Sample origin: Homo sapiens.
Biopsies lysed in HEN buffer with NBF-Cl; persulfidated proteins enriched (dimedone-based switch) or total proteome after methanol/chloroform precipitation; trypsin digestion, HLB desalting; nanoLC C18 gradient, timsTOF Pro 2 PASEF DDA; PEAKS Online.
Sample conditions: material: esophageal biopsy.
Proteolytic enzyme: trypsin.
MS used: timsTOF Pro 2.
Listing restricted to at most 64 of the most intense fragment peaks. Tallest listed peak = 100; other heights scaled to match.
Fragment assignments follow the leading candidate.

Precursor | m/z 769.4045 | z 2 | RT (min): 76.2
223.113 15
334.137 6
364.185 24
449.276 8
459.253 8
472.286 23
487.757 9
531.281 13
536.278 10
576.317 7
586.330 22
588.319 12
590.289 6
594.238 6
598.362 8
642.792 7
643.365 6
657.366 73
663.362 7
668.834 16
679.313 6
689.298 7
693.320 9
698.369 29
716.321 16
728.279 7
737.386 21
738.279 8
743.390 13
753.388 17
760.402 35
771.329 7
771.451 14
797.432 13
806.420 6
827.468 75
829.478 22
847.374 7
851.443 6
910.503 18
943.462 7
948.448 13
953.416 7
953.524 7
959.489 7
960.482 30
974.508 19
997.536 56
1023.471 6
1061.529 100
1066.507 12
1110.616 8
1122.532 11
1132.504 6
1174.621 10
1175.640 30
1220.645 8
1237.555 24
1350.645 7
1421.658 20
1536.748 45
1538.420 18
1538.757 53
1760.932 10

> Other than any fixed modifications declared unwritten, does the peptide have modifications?
Yes. Modification list: oxidation on M6.

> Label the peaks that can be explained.
- y4, 472.29
- y5, 586.33
- y6, 657.37
- y8, 827.47
- y9, 974.51
- y9^2+, 487.76
- y10, 1061.53
- y11, 1174.62
- b3, 364.19
- b10, 1066.51
- y9-CH4SO, 910.50
- y10-CH4SO, 997.54
- y11-CH4SO, 1110.62
- b4-H2O, 459.25
- b6-H2O, 693.32
- parent-H2O^2+, 760.40

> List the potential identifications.
1. SYLLSM(ox)GIANPVTR (99%)

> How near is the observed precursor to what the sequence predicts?
Calculation gives m/z 769.4058, hence an error of -1.7 ppm.